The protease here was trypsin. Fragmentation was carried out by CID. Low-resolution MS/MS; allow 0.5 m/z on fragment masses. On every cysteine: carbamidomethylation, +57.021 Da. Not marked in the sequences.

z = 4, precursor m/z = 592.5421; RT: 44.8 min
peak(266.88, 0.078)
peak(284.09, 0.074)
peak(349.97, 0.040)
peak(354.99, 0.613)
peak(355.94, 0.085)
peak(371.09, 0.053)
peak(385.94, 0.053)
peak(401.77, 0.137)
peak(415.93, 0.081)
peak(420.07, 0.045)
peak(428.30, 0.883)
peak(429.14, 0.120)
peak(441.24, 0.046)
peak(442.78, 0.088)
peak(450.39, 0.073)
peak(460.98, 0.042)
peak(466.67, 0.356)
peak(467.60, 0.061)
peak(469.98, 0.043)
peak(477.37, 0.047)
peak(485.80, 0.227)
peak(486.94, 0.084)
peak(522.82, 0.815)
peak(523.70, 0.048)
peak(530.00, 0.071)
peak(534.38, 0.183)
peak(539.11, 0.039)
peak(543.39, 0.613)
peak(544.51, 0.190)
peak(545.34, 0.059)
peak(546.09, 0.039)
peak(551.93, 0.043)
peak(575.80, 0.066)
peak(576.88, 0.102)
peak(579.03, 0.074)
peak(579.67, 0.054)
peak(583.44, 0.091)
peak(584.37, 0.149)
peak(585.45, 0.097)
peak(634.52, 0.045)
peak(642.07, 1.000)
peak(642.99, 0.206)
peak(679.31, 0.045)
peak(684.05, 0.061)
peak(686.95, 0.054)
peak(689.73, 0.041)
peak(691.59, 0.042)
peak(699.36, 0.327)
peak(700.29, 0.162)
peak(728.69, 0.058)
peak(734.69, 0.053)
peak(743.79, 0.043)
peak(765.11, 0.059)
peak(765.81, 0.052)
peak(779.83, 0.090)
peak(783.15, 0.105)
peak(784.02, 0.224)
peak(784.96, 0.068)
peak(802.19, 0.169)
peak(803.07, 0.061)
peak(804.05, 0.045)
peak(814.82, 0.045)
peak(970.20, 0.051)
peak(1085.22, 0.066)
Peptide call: DGEHEFSPADPVTEVNIKPGTK [almost certain]
Elemental formula: C103H159N27O37
Error: +0.1 ppm
Cleavages seen: 7 of 21
Stretches of unproven order: D1-S7, P11-T13, E14-I17, P19-K22
Annotation:
401.77	y(4)
428.30	y(12)+++ or y(8)++
466.67	y(13)+++
485.80	b(9)++
522.82	y(15)+++
530.00	y(5)
543.39	b(10)++ or y(10)++
642.07	y(12)++
691.59	b(13)++
699.36	y(13)++
734.69	y(14)++
783.15	y(15)++
784.02	b(7)-H2O
784.96	b(7)-H2O M+1
802.19	b(7)
803.07	b(7) M+1
970.20	b(9)
1085.22	b(10)